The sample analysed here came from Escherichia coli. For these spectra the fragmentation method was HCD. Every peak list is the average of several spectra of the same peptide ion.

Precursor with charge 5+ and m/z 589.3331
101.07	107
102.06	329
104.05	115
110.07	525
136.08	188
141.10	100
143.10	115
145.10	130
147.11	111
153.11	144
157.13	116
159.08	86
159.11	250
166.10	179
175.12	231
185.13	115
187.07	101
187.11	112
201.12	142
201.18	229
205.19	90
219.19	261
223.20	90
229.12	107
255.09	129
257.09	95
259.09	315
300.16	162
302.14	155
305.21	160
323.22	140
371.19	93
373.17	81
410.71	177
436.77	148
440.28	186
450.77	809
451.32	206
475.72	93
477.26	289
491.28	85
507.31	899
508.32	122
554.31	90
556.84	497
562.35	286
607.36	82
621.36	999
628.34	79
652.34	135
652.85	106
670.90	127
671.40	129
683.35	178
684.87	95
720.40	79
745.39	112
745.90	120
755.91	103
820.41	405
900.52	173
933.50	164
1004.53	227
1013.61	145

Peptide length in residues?
Number of residues: 23.

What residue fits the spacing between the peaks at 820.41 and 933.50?
The residue matching the gap of 113.09 is leucine or isoleucine (L/I), residue mass 113.08.

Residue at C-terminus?
That is arginine (R).

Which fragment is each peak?
102.06  imm. E
110.07  imm. H
157.13  internal-AL-CO
159.08  internal-DA-CO
159.11  internal-SV-CO
175.12  y1
185.13  internal-AL
187.07  internal-DA
187.11  internal-SV
201.12  internal-LS
229.12  internal-VE
259.09  internal-EE
300.16  internal-DAL
302.14  internal-SVD
305.21  cleaved tag
371.19  internal-DALA
373.17  internal-SVDA
410.71  y6(2+)
450.77  b5(2+)
507.31  b6(2+)
554.31  y4
556.84  b7(2+)
621.36  b8(2+)
652.34  y11(2+)
652.85  y11(2+) 13C
670.90  b9(2+)
671.40  b9(2+) 13C
683.35  y5
745.39  y13(2+)
745.90  y13(2+) 13C
820.41  y6
900.52  b5
933.50  y7
1004.53  y8
1013.61  b6

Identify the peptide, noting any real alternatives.
[iTRAQ8plex]-RVNPELVEVLSVDALAIHEEHLR
Estimated confidence: 99%